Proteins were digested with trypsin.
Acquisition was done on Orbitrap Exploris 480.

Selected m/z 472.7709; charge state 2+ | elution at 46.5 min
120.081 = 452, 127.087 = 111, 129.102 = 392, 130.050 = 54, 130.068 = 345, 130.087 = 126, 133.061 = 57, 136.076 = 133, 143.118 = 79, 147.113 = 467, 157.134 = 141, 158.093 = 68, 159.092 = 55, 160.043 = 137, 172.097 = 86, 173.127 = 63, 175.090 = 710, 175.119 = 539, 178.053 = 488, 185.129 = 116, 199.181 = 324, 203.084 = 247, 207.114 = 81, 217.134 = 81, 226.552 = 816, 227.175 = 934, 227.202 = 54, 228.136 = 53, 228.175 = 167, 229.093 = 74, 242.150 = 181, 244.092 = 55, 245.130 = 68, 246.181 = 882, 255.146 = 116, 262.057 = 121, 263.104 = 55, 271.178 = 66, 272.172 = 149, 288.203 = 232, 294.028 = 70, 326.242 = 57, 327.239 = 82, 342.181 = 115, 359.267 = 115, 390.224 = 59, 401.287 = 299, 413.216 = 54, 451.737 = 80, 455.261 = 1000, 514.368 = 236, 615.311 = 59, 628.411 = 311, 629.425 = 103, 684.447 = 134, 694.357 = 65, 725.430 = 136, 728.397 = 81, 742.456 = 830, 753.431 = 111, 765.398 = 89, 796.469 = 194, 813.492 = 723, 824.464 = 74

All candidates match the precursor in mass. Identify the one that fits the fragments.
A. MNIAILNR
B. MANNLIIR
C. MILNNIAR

MANNLIIR, choice B.

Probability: 99%
What each peak is:
158.093 → y1-NH3
175.090 → a2
175.119 → y1
203.084 → b2
271.178 → y2-NH3
288.203 → y2
401.287 → y3
413.216 → int. ANNL
455.261 → int. NNLI
514.368 → y4
628.411 → y5
725.430 → y6-NH3
742.456 → y6
796.469 → y7-NH3
813.492 → y7